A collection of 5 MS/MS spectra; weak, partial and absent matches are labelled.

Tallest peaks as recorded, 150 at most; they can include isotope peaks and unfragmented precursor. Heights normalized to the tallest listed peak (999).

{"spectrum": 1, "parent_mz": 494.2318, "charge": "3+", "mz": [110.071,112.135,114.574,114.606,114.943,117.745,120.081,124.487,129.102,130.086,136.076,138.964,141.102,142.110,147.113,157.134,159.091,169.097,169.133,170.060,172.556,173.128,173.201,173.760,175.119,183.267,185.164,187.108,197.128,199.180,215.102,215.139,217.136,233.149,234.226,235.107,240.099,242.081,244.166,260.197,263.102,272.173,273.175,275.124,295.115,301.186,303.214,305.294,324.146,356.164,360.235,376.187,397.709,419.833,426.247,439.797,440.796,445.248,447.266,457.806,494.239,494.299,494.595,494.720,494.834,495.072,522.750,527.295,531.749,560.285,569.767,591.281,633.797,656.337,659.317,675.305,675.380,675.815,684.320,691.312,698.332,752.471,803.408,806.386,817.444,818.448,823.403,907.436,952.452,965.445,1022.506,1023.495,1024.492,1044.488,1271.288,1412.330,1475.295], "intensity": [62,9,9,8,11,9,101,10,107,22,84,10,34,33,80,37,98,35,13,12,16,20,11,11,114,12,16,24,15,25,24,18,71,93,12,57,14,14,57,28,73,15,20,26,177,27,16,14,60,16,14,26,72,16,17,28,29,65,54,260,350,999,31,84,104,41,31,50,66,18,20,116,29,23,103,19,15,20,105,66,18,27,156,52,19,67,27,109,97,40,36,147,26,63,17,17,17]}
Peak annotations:
- y1, 175.119
- y2, 360.235
- y3, 447.266
- y6, 823.403
- y7, 952.452
- y9++, 633.797
- y10++, 691.312
- b2, 215.102
- y6-NH3, 806.386
- y8-H2O++, 531.749
- a2, 187.108
- imm. F, 120.081
- imm. W, 159.091
Interpretation: VDWQENDFSK[Carbamidomethyl]R
Reliability: leaning, 70%

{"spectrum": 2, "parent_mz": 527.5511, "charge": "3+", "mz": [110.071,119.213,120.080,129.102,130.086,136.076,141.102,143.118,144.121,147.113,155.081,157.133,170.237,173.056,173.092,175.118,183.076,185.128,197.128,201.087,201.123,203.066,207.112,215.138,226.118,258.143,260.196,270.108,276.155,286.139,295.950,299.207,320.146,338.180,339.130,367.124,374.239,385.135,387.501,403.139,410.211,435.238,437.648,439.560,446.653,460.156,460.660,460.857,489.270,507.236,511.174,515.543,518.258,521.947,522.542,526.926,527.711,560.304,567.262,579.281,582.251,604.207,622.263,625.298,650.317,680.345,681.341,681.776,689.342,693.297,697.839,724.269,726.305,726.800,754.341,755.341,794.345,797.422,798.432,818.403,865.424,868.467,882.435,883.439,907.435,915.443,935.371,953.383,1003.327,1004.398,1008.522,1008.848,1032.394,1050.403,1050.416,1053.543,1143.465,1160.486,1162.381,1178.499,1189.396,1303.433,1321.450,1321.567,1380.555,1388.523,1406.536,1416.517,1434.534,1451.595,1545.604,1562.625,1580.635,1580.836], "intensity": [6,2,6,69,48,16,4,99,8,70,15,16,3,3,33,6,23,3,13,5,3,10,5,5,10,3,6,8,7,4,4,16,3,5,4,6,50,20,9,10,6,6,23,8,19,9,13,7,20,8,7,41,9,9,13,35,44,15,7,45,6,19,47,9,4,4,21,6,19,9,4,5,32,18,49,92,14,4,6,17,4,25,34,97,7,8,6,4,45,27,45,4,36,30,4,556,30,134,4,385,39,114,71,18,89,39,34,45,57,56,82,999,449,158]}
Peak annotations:
- y1, 147.113
- y2, 260.196
- y4, 374.239
- y5, 489.270
- y6, 560.304
- y7, 689.342
- y9, 953.383
- y11, 1178.499
- y13, 1380.555
- y13+++, 460.857
- y14, 1451.595
- y14++, 726.305
- b2, 201.087
- b13, 1321.450
- b14, 1434.534
- y1-H2O, 129.102
- y1-NH3, 130.086
- y3-H2O, 299.207
- y9-H2O, 935.371
- y11-H2O, 1160.486
- y13-H2O++, 681.776
- b2-H2O, 183.076
- b3-H2O, 270.108
- b4-H2O, 385.135
- b9-H2O, 1003.327
- b11-H2O, 1189.396
- b13-H2O, 1303.433
- b14-H2O, 1416.517
- a2, 173.092
- a14, 1406.536
- prec, 1580.635
- y14++ isotope, 726.800
Interpretation: EASDPQPEEADGGLK + a calcium ion in place of two protons (+37.947 Da) (site open)
Reliability: fairly confident, 90%

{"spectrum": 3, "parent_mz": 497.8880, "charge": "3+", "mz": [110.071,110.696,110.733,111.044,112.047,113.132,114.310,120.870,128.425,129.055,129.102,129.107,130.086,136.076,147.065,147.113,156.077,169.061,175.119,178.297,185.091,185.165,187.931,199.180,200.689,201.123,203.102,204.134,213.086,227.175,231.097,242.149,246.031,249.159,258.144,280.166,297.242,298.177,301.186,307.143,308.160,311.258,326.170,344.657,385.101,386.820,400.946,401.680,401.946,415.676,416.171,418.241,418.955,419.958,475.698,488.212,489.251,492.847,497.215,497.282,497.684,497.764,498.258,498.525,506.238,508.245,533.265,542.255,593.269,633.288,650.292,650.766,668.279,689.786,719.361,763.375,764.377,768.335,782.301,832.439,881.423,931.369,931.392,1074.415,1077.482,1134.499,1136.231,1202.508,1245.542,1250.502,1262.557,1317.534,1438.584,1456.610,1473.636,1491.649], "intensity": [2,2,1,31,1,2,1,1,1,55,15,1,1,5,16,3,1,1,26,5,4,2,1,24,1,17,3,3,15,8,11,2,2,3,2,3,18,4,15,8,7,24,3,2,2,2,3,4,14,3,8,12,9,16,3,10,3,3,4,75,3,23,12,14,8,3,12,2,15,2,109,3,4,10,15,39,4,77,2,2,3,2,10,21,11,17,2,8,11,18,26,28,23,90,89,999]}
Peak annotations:
- y1, 175.119
- y3, 418.241
- y4, 533.265
- y10, 1250.502
- y11++, 689.786
- b2, 242.149
- b7++, 415.676
- b9, 1074.415
- b10, 1202.508
- b11, 1317.534
- b11-NH3++, 650.766
- prec, 1491.649
- imm. H, 110.071
Interpretation: LQGHLENEDKDR with a calcium ion in place of two protons (+37.947 Da) (unlocalised)
Reliability: tentative, 40%

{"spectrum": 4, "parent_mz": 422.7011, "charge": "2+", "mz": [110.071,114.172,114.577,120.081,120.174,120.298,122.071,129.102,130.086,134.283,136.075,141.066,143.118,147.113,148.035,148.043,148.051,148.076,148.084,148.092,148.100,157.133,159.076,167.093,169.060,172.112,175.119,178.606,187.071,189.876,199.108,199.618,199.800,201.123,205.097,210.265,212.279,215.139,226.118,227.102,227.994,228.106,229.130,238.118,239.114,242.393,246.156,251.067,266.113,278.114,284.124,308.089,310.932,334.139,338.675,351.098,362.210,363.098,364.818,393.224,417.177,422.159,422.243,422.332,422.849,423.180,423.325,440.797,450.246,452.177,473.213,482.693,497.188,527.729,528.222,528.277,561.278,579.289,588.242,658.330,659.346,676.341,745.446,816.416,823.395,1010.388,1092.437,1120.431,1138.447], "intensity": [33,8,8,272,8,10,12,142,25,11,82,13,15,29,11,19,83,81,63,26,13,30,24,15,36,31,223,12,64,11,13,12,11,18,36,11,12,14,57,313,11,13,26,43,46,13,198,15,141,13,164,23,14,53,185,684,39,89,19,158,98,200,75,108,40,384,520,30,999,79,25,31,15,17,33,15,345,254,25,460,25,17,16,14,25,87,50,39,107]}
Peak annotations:
- y1, 175.119
- y2, 246.156
- y3, 393.224
- y4, 450.246
- y5, 561.278
- y6, 658.330
- b2, 187.071
- b3, 284.124
- b5, 452.177
- y2-NH3, 229.130
- b2-H2O, 169.060
- b3-H2O, 266.113
- a2, 159.076
- internal-GF, 205.097
- imm. F, 120.081
Interpretation: EGPE[Dehydrated]GFAR
Reliability: leaning, 65%
Not ruled out: E[Dehydrated]GPEGFAR [doubtful, 25%]

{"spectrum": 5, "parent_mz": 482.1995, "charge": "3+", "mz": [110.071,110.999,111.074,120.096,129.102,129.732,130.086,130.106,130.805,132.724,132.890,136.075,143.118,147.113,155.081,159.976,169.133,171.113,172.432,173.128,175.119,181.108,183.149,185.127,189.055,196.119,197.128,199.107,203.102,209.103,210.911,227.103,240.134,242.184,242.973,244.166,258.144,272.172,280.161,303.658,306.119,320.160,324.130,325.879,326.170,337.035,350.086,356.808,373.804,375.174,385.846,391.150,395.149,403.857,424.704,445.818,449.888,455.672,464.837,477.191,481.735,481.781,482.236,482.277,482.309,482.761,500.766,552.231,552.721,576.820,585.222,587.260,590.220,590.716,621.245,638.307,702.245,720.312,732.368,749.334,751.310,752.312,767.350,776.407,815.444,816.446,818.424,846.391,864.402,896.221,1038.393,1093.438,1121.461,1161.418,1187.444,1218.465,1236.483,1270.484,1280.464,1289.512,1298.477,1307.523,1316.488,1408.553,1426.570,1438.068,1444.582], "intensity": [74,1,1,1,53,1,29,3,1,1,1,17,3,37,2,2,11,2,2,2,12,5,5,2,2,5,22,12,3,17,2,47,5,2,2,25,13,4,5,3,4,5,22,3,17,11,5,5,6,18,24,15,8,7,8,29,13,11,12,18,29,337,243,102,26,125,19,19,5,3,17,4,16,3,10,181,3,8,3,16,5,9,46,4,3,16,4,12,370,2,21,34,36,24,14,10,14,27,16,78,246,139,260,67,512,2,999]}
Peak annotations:
- y1, 147.113
- y5, 702.245
- y8, 1121.461
- y9, 1236.483
- y10, 1307.523
- b2, 209.103
- b3, 324.130
- b7++, 455.672
- b8, 1038.393
- b9++, 585.222
- b10, 1298.477
- y1-H2O, 129.102
- y1-NH3, 130.086
- y2-H2O, 258.144
- y8-H2O++, 552.231
- y8-NH3++, 552.721
- y10-H2O, 1289.512
- b3-H2O, 306.119
- b10-H2O, 1280.464
- a2, 181.108
- a10, 1270.484
- prec, 1444.582
- imm. H, 110.071
- imm. Y, 136.075
- imm. H isotope, 111.074
- y1-H2O isotope, 130.106
Interpretation: HADQYKEQMEK and a calcium ion in place of two protons (+37.947 Da), position not fixed by the fragments
Reliability: fairly confident, 90%

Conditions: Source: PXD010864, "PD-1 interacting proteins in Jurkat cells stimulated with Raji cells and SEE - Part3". The specimen is from Homo sapiens. Affinity purification-mass spectrometry of Twin-Strep-tagged PD-1 expressed in Jurkat T cells to define the PD-1 interactome after contact with Raji B cells, with or without PD-L1 and the superantigen SEE. Cells were lysed before or 2 and 5 min after contact, with untagged PD-1 Jurkat cells as specificity controls, in three biological replicates. The runs here are peak lists from data-dependent runs used for spectral library building. Enzyme: trypsin. Source instrument: Orbitrap Fusion Lumos. Where isotope peaks gave a fragment's charge, it was converted to its singly charged m/z.